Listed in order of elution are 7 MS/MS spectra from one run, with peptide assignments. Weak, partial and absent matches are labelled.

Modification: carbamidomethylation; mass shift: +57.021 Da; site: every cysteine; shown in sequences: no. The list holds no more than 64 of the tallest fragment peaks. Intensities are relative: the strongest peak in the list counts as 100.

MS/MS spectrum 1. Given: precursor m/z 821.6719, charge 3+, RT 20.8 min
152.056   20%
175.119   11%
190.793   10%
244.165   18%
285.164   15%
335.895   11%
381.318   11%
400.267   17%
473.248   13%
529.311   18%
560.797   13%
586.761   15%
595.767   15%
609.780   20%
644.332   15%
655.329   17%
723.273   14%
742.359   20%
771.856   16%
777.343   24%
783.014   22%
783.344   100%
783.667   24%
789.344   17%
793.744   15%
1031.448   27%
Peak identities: 244.165 y2, 400.267 y3, 529.311 y4, 644.332 y5, 285.164 b2, 655.329 b5, 742.359 b6, 1031.448 b9, 595.767 y11-H3PO4(2+)
Leading candidate: RQNQQSSSDSGSS(ph)SSSEDERPK 20% / RQNQQSSSDSGS(ph)SSSSEDERPK 15% / RQNQQSSSDSGSSSS(ph)SEDERPK 15% / RQNQQSSSDSGSSS(ph)SSEDERPK 15% / something else 35%
Same sequence; the site is what is uncertain.

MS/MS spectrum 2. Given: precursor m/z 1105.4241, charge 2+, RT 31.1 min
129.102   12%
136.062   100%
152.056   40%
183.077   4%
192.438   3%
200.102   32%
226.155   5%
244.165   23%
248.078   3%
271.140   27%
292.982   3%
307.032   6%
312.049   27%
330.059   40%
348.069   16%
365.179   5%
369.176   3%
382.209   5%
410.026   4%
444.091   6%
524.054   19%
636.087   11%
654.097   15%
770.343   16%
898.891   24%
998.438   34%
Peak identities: 244.165 y2, 770.343 y7, 200.102 b2, 271.140 b3, 129.102 y1-H2O, 226.155 y2-H2O, 183.077 b2-NH3
Leading candidate: AQAVS(ph)EEEEEEEGKSSS(ph)PK 30% / AQAVS(ph)EEEEEEEGKS(ph)SSPK 10% / AQAVSEEEEEEEGKS(ph)SS(ph)PK 5% / AQAVS(ph)EEEEEEEGKSS(ph)SPK 5% / something else 50%
Same sequence; the site is what is uncertain.

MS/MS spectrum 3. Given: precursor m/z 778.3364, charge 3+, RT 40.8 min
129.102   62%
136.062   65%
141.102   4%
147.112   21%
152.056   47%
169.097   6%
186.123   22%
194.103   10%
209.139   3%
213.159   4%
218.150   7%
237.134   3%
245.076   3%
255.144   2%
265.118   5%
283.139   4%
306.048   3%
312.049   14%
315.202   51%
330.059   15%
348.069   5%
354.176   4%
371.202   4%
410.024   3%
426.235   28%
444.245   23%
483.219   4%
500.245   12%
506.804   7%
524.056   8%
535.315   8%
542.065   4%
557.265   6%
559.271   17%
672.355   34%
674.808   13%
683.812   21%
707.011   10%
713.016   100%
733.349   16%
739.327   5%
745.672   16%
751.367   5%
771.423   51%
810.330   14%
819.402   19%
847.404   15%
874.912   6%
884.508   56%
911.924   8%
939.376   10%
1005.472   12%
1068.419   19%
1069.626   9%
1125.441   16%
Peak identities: 147.112 y1, 218.150 y2, 315.202 y3, 444.245 y4, 559.271 y5, 672.355 y6, 771.423 y7, 884.508 y8, 506.804 y9(2+), 1069.626 y10, 535.315 y10(2+), 186.123 b2, 371.202 b4, 500.245 b5, 557.265 b6, 129.102 y1-H2O, 426.235 y4-H2O, 169.097 b2-NH3, 283.139 b3-NH3, 354.176 b4-NH3, 483.219 b5-NH3, 745.672 prec-H3PO4(3+), 213.159 internal LV, 245.076 internal DE
Leading candidate: KGNAEGS(ph)S(ph)DEEGKLVIDEPAK 99%
Formula: C90H151N25O43P2 | Theoretical neutral mass: 2331.9873 Da | Bonds covered: 14 of 20 | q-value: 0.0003 | Protein match: Hepatoma-derived growth factor (HDGF, P51858)

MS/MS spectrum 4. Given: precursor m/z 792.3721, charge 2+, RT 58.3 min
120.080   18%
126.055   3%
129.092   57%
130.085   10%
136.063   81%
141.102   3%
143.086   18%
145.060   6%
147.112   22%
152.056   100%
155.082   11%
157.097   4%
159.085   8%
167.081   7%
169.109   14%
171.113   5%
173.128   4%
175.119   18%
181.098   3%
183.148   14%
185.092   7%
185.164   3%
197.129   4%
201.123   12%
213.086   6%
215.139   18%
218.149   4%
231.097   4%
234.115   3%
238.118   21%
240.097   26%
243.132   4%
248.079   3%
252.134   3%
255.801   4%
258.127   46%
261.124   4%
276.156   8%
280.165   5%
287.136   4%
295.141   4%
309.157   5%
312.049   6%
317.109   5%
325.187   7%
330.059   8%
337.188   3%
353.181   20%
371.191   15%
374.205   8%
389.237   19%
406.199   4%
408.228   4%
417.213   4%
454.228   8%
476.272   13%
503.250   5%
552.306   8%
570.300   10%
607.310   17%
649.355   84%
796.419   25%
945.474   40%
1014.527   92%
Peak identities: 147.112 y1, 276.156 y2, 389.237 y3, 476.272 y4, 607.310 y5, 371.191 b3, 130.085 y1-NH3, 1014.527 y9-H3PO4, 240.097 b2-H2O, 353.181 b3-H2O, 454.228 b4-H2O
Leading candidate: EQLTPS(ph)QIMSLEK 55% / EQLT(ph)PSQIMSLEK 45%
Same sequence; the site is what is uncertain.
Protein match: Transcription factor A, mitochondrial (TFAM, Q00059)

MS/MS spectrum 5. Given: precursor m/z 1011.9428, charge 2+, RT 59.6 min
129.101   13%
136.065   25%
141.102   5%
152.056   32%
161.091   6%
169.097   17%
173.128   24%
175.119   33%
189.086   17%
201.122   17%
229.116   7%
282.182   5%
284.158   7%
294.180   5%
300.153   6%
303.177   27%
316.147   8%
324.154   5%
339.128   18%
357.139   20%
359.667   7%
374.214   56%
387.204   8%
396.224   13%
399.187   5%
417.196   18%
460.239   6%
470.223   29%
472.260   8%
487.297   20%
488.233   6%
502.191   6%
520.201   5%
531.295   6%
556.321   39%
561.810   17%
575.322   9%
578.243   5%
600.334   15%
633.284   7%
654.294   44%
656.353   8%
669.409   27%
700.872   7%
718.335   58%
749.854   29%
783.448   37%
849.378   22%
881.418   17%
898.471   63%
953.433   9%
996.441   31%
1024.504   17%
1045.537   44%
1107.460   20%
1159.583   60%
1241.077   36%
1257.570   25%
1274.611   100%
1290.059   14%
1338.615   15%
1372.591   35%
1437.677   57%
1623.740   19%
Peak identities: 175.119 y1, 303.177 y2, 374.214 y3, 487.297 y4, 654.294 y5, 881.418 y7, 996.441 y8, 1257.570 y10, 1372.591 y11, 189.086 b2, 417.196 b4, 488.233 b5, 556.321 y5-H3PO4, 669.409 y6-H3PO4, 783.448 y7-H3PO4, 898.471 y8-H3PO4, 1045.537 y9-H3PO4, 1159.583 y10-H3PO4, 1274.611 y11-H3PO4, 1437.677 y12-H3PO4, 1623.740 y14-H3PO4, 284.158 b3-H2O, 399.187 b4-H2O, 470.223 b5-H2O, 633.284 b6-H2O, 161.091 a2, 460.239 a5, 173.128 internal SI-CO, 201.122 internal SI, 229.116 internal ID, 300.153 internal IDA, 316.147 internal SID
Leading candidate: TSIDAYDNFDNIS(ph)LAQR 99%
Formula: C83H128N23O34P | Theoretical neutral mass: 2021.8732 Da | Bonds covered: 12 of 16 | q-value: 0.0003 | Protein match: Clathrin heavy chain 1 (CLTC, Q00610)

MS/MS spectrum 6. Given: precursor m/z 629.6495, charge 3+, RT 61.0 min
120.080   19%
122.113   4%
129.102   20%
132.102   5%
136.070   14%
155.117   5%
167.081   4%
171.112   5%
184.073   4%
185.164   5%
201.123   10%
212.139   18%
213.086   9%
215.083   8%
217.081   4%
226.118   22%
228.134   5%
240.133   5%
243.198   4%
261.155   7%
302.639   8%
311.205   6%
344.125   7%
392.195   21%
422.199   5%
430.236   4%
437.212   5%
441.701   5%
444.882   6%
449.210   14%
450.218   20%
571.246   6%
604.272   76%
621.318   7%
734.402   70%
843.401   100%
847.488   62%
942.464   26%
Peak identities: 261.155 y2, 392.195 y3, 604.272 y5, 302.639 y5(2+), 621.318 b5, 734.402 b6, 847.488 b7, 129.102 y1-H2O, 843.401 y8-H3PO4, 422.199 y8-H3PO4(2+), 942.464 y9-H3PO4, 201.123 internal SL, 213.086 internal PD, 217.081 internal ES, 344.125 internal PDM
Leading candidate: KLYESLLVGS(ph)LPDMNK 90%
Formula: C81H136N19O28PS | Theoretical neutral mass: 1885.9261 Da | Bonds covered: 6 of 15 | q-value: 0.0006 | Protein match: Glycogen [starch] synthase, muscle (GYS1, P13807)

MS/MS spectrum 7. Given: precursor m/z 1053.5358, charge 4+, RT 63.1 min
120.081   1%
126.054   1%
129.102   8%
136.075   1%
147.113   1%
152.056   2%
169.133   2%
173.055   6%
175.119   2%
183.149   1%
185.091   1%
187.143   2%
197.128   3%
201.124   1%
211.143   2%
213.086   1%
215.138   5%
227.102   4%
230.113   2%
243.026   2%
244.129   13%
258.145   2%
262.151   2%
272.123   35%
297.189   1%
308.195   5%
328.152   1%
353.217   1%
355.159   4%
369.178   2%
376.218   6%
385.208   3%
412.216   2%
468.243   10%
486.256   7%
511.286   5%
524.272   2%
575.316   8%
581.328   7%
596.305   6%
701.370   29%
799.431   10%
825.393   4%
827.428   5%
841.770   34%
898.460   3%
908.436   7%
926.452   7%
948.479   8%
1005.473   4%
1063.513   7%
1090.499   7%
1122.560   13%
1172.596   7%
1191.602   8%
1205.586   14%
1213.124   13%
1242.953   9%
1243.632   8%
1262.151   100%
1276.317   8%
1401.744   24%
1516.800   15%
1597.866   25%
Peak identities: 147.113 y1, 376.218 y3, 575.316 y5, 948.479 y8, 1063.513 y9, 1191.602 y10, 596.305 y10(2+), 1401.744 y12, 701.370 y12(2+), 1597.866 y14, 799.431 y14(2+), 1262.151 y23(2+), 841.770 y23(3+), 1276.317 y35(3+), 173.055 b2, 272.123 b3, 385.208 b4, 486.256 b5, 898.460 b9, 129.102 y1-H2O, 258.145 y2-NH3, 468.243 b5-H2O, 581.328 b6-H2O, 1172.596 b23-H3PO4(2+), 244.129 a3, 169.133 internal VP-CO, 183.149 internal PL-CO, 187.143 internal LT-CO, 197.128 internal VP, 201.124 internal LS, 211.143 internal PL, 215.138 internal LT, 230.113 internal QT, 297.189 internal PAK, 308.195 internal PPL, 412.216 internal PAKD, 511.286 internal PAKDV, 524.272 internal PPLSE
Leading candidate: DGVLTLANNVT(ph)PAKDVPPLSETEATPVPIKDMEIAQTQK 90%
Formula: C180H301N46O65PS | Theoretical neutral mass: 4210.1120 Da | Bonds covered: 14 of 38 | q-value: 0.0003 | Protein match: Microtubule-associated protein 4 (MAP4, P27816)

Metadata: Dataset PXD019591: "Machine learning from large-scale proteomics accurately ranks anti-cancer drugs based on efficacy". The sample was prepared from Homo sapiens. Experimental condition: material: cancer cell line. Cleavage enzyme: trypsin. Note that the instrument was Q Exactive Plus.